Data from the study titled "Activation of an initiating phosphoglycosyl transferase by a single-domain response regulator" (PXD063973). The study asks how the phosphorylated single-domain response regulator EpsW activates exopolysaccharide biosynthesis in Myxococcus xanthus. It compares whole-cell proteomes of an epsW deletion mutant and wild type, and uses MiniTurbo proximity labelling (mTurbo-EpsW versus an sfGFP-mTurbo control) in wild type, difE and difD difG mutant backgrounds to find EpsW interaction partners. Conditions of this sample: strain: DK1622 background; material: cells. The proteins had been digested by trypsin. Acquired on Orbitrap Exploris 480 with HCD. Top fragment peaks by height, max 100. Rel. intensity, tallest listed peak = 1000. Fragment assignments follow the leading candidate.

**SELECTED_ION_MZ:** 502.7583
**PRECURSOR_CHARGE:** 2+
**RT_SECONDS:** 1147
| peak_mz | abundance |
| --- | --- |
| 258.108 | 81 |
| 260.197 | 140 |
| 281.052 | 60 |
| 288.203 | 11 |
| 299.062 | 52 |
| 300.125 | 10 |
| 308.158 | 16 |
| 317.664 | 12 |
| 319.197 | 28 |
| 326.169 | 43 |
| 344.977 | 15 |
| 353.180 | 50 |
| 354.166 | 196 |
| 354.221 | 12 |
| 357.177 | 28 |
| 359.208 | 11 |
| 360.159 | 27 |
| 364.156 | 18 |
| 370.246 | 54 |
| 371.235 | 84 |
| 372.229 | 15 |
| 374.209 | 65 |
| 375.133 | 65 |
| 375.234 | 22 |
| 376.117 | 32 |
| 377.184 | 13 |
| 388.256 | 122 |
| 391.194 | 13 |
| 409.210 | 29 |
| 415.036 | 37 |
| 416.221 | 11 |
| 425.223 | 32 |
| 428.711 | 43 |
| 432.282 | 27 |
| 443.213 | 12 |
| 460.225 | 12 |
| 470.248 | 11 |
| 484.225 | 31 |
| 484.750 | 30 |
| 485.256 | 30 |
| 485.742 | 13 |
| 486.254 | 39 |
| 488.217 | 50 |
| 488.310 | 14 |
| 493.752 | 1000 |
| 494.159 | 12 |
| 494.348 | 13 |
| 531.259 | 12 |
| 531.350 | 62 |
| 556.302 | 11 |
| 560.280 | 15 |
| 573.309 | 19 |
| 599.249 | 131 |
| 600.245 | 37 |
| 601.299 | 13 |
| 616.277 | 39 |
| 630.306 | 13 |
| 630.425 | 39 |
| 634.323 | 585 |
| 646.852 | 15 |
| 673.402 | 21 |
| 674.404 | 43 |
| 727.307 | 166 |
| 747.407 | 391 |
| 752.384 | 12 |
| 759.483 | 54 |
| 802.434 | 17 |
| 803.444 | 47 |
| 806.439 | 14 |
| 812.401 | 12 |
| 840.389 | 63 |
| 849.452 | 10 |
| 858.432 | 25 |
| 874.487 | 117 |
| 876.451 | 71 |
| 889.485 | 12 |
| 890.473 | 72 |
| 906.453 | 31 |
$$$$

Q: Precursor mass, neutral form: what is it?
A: Taking the proton mass 1.00728 off the m/z and then multiplying by 2 gives 1003.502 Da.

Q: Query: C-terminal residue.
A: Lysine (K)

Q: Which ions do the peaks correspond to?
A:
258.108,b2
260.197,y2
317.664,y5 2+
353.180,b3-H2O
354.166,b3-NH3
357.177,int. DQL
360.159,int. LMD
370.246,y3-H2O
374.209,y6 2+
375.133,int. MDQ
388.256,y3
484.225,b4-H2O
486.254,y4-NH3
488.217,int. LMDQ
493.752,prec-H2O 2+
599.249,b5-H2O
634.323,y5
727.307,b6-H2O
747.407,y6
840.389,b7-H2O
858.432,y7-H2O
876.451,y7

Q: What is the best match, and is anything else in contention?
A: QELMDQLK
Conf.: almost certain
Probably co-isolated: MDEVVLATK, 2+, precursor 503.27. Ions: y3 319.197, b3 376.117, y4 432.282, y5 531.350, y8 874.487